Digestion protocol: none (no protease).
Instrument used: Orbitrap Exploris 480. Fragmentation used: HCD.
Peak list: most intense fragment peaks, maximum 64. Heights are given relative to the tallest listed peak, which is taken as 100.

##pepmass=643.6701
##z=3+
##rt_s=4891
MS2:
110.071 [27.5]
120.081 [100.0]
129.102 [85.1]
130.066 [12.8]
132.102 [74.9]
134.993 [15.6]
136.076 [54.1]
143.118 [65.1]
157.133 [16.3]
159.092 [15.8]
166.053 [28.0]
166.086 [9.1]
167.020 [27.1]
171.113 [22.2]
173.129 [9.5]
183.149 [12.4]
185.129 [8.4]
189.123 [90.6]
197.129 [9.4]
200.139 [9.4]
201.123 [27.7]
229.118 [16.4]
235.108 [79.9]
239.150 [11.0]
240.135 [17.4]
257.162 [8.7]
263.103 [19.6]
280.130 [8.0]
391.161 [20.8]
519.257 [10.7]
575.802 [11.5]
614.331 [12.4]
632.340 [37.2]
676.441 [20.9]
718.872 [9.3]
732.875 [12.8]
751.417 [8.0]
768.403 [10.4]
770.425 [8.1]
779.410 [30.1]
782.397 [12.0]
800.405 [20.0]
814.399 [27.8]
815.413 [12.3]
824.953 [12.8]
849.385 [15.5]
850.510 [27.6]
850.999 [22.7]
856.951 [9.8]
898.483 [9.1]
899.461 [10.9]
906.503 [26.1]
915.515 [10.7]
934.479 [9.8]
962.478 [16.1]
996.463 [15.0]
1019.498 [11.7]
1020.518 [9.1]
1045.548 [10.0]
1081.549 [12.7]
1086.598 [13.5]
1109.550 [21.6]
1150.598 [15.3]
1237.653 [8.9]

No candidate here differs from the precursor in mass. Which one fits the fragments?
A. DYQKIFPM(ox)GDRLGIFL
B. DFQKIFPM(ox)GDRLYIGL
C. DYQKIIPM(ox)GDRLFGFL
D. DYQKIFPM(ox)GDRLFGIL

Pick B, DFQKIFPM(ox)GDRLYIGL.

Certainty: confident, 99%
Ion assignments: 132.102: y1, 189.123: y2, 906.503: y8, 1150.598: y10, 575.802: y10^2+, 263.103: b2, 391.161: b3, 519.257: b4, 632.340: b5, 779.410: b6, 732.875: b12^2+, 814.399: b13^2+, 899.461: b15^2+, 171.113: y2-H2O, 1086.598: y10-CH4SO, 824.953: y14-H2O^2+, 898.483: y15-H2O^2+, 614.331: b5-H2O, 235.108: a2, 751.417: a6, 257.162: QK internal, 120.081: Imm-F, 136.076: Imm-Y